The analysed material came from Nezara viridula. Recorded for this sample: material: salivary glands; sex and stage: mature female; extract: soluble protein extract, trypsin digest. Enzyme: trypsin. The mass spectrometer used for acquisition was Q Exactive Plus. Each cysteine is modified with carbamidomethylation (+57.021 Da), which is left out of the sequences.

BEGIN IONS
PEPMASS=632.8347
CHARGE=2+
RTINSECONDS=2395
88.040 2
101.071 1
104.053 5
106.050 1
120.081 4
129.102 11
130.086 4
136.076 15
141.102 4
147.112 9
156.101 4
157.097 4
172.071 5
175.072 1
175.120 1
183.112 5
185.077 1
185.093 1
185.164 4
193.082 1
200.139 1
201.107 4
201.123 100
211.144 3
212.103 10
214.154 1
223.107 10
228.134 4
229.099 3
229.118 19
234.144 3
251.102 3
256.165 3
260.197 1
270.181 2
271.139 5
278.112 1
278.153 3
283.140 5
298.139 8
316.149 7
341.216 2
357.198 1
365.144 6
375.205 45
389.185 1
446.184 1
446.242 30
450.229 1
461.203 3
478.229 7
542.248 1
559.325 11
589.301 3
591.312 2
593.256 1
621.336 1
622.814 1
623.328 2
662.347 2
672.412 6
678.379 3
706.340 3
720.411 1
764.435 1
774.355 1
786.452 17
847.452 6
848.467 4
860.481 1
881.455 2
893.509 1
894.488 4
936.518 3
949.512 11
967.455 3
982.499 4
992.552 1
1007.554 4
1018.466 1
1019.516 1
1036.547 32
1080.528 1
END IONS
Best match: DISYNLIAPMK
Conf.: secure
Other possibilities: none found
Modified residues: none; Elemental formula: C57H93N13O17S; Theoretical neutral mass: 1263.6533 Da; Error: +1.2 ppm; Backbone bonds with an ion: 9 of 10; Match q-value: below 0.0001; Organism: Nezara viridula; Measured neutral mass: 1263.655 Da; Stretches of unproven order: D1-I2
Interpreted peaks: [(147.11, "y1"), (278.15, "y2"), (375.21, "y3"), (446.24, "y4"), (559.33, "y5"), (672.41, "y6"), (786.45, "y7"), (949.51, "y8"), (1036.55, "y9"), (229.12, "b2"), (316.15, "b3"), (593.26, "b5"), (706.34, "b6"), (129.10, "y1-H2O"), (130.09, "y1-NH3"), (1019.52, "y9-NH3"), (298.14, "b3-H2O"), (461.20, "b4-H2O"), (88.04, "a1"), (201.12, "a2"), (200.14, "int. NL-CO"), (201.11, "int. PM-CO"), (223.11, "int. SY-CO"), (228.13, "int. NL"), (229.10, "int. PM"), (251.10, "int. SY"), (278.11, "int. YN"), (341.22, "int. NLI"), (365.14, "int. SYN"), (478.23, "int. ISYN"), (104.05, "imm. M"), (136.08, "imm. Y")]